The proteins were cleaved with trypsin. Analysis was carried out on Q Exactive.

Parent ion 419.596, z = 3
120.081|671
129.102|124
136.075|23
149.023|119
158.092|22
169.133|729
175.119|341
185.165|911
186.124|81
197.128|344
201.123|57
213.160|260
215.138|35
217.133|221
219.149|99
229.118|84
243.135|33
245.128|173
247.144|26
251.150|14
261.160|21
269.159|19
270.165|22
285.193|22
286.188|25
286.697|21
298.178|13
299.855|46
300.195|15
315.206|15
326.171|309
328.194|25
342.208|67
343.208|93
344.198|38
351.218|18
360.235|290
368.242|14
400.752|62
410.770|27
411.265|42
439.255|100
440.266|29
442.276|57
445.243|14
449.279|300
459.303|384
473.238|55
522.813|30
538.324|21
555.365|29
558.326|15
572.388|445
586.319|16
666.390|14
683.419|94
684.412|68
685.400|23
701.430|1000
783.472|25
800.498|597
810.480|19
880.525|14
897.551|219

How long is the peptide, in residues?
The peptide has 11 residues.

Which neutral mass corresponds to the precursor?
Using (m/z − 1.00728) × 3, the mass is 1255.766 Da.

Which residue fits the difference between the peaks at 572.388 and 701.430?
The difference is 129.042, which corresponds to glutamate (E), residue mass 129.043.

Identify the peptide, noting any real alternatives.
1. LVFPVEIVGKR (prob. 99%)

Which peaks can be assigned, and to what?
701.430  y6+
185.165  a2+
169.133  int PV-CO
120.081  imm F
800.498  y7+
572.388  y5+
459.303  y4+
197.128  int PV
175.119  y1+
326.171  int PVE
449.279  y8++
213.160  b2+
217.133  int FP-CO
897.551  b8+
245.128  int FP
439.255  int PVEI
219.149  int VF-CO
683.419  y6-H2O+
343.208  y3-NH3+
229.118  int VE
186.124  int GK
400.752  y7++
201.123  int VE-CO
442.276  y4-NH3+
473.238  int FPVE
299.855  y8+++
344.198  int VFP
215.138  int EI-CO
243.135  int EI
522.813  y9++
555.365  y5-NH3+
247.144  int VF
286.188  y2-NH3+
783.472  y7-NH3+
158.092  y1-NH3+
285.193  int VGK
286.697  y5++
538.324  int PVEIV
351.218  y6++
880.525  y8-NH3+